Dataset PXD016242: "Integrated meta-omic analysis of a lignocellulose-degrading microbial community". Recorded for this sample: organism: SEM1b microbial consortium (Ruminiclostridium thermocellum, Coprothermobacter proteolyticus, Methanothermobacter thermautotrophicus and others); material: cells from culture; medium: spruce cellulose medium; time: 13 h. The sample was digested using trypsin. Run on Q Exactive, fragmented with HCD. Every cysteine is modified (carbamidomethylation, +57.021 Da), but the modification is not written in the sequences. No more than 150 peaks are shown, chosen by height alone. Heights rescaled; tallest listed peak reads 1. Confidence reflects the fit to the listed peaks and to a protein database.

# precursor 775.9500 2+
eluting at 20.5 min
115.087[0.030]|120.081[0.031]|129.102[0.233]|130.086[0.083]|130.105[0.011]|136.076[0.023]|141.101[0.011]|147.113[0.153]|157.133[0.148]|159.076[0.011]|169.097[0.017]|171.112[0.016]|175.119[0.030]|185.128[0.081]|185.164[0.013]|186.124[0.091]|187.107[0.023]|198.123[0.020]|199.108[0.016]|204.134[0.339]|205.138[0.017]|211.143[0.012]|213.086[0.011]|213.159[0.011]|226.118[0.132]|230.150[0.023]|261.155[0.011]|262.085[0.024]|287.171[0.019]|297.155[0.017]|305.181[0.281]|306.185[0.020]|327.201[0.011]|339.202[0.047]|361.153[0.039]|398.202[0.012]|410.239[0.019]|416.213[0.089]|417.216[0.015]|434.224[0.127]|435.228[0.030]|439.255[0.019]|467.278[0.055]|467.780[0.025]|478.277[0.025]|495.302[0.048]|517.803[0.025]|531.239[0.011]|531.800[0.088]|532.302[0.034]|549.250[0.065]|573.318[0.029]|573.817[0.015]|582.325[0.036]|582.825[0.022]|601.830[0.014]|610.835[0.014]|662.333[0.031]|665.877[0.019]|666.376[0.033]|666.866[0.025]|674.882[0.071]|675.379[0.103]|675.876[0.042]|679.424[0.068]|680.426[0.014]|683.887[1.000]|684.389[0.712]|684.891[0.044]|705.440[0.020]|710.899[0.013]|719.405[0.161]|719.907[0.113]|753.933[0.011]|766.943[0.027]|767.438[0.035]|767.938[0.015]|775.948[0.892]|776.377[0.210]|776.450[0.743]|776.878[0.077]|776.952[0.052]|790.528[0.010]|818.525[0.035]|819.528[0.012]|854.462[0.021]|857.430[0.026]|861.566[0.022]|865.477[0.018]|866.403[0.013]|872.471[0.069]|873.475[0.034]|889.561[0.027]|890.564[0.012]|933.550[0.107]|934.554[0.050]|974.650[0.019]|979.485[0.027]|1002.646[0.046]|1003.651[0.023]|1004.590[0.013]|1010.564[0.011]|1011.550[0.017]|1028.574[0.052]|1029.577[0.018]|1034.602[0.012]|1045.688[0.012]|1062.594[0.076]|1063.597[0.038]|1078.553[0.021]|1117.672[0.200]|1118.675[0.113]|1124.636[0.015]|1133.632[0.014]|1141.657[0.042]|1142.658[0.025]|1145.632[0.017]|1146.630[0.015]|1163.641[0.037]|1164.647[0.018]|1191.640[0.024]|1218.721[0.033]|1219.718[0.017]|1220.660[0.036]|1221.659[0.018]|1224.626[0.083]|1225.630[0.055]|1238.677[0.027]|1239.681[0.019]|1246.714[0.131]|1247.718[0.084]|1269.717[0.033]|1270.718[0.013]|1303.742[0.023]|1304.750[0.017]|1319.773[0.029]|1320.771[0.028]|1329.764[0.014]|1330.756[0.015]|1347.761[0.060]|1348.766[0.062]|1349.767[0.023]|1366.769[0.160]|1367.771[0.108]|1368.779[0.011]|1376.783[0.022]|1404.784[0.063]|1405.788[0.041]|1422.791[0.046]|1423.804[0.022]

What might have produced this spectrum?
LAPQIRPLLDETGK
P(correct): 99%

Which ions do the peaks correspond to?
147.113 -> y1, 204.134 -> y2, 305.181 -> y3, 434.224 -> y4, 549.250 -> y5, 662.333 -> y6, 872.471 -> y8, 1028.574 -> y9, 1141.657 -> y10, 1269.717 -> y11, 1366.769 -> y12, 683.887 -> y12++, 719.405 -> y13++, 185.128 -> b2, 410.239 -> b4, 679.424 -> b6, 889.561 -> b8, 1002.646 -> b9, 1117.672 -> b10, 1246.714 -> b11, 1347.761 -> b12, 1404.784 -> b13, 129.102 -> y1-H2O, 130.086 -> y1-NH3, 186.124 -> y2-H2O, 187.107 -> y2-NH3, 287.171 -> y3-H2O, 416.213 -> y4-H2O, 531.239 -> y5-H2O, 854.462 -> y8-H2O, 1010.564 -> y9-H2O, 1011.550 -> y9-NH3, 1124.636 -> y10-NH3, 1348.766 -> y12-H2O, 674.882 -> y12-H2O++, 675.379 -> y12-NH3++, 710.899 -> y13-NH3++, 665.877 -> b12-NH3++, 157.133 -> a2, 861.566 -> a8, 974.650 -> a9, 1218.721 -> a11, 1319.773 -> a12, 1376.783 -> a13, 766.943 -> precursor-H2O++, 767.438 -> precursor-NH3++, 775.948 -> precursor++, 141.101 -> internal AP-CO, 159.076 -> internal TG, 169.097 -> internal AP, 198.123 -> internal PQ-CO, 211.143 -> internal PL, 226.118 -> internal PQ, 297.155 -> internal APQ, 339.202 -> internal PQI, 439.255 -> internal PLLD, 495.302 -> internal PQIR, 705.440 -> internal PQIRPL, 130.105 -> y1-H2O 13C, 205.138 -> y2 13C, 306.185 -> y3 13C, 417.216 -> y4-H2O 13C, 435.228 -> y4 13C, 675.876 -> y12-NH3++ 13C, 680.426 -> b6 13C, 684.389 -> y12++ 13C, 684.891 -> y12++ 13C2, 719.907 -> y13++ 13C, 767.938 -> precursor-NH3++ 13C, 776.450 -> precursor++ 13C, 776.952 -> precursor++ 13C2, 873.475 -> y8 13C, 890.564 -> b8 13C, 1003.651 -> b9 13C, 1029.577 -> y9 13C, 1118.675 -> b10 13C, 1142.658 -> y10 13C, 1219.718 -> a11 13C, 1247.718 -> b11 13C, 1270.718 -> y11 13C, 1320.771 -> a12 13C, 1349.767 -> y12-H2O 13C, 1367.771 -> y12 13C, 1368.779 -> y12 13C2, 1405.788 -> b13 13C

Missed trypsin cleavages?
None were missed.